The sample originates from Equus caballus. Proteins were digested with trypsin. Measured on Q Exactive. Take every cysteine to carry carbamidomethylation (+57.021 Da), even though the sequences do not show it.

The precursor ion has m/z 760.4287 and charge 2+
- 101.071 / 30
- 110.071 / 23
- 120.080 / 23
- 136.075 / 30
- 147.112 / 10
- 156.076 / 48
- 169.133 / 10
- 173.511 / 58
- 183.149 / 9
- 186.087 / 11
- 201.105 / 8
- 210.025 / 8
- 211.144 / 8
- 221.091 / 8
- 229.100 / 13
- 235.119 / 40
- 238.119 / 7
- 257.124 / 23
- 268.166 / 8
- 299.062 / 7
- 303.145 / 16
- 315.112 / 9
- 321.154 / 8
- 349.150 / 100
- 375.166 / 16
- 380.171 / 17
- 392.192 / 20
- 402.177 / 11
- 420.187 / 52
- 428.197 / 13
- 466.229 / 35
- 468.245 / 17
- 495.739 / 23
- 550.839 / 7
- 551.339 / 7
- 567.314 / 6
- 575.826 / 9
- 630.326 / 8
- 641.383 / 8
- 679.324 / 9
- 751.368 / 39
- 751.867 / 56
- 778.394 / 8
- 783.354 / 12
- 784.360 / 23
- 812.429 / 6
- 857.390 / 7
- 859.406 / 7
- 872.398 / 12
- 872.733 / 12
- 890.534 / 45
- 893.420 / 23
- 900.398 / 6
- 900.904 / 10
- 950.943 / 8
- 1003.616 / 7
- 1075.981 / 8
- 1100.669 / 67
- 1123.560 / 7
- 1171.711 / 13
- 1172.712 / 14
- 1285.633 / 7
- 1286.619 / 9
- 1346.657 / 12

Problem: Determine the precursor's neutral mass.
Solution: Result 1518.843 Da; calc: (m/z − 1.00728) × 2.

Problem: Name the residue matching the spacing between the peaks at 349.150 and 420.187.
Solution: Measured gap 71.037 versus residue mass 71.037: a match to alanine (A).

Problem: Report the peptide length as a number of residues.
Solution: 14 residues in total.

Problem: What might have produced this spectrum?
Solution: YGQAPLPLLVGYTK
Probability: 0.99

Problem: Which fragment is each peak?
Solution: 101.071 imm Q, 136.075 imm Y, 147.112 y1, 221.091 b2, 257.124 int(GQA), 321.154 a3, 349.150 b3, 392.192 a4, 402.177 b4-H2O, 420.187 b4, 468.245 y4, 550.839 y10++, 551.339 y10++ 13C, 567.314 y5, 630.326 b6, 641.383 y12-H2O++, 890.534 y8, 1003.616 y9, 1100.669 y10, 1171.711 y11, 1172.712 y11 13C

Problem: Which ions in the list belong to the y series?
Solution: y1, y4, y5, y8, y9, y10 and y11.

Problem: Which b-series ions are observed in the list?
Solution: b2, b3, b4 and b6.

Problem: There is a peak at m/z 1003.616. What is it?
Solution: m/z 1003.616 is identified as y9, representing the last 9 residues (LPLLVGYTK), charge 1+.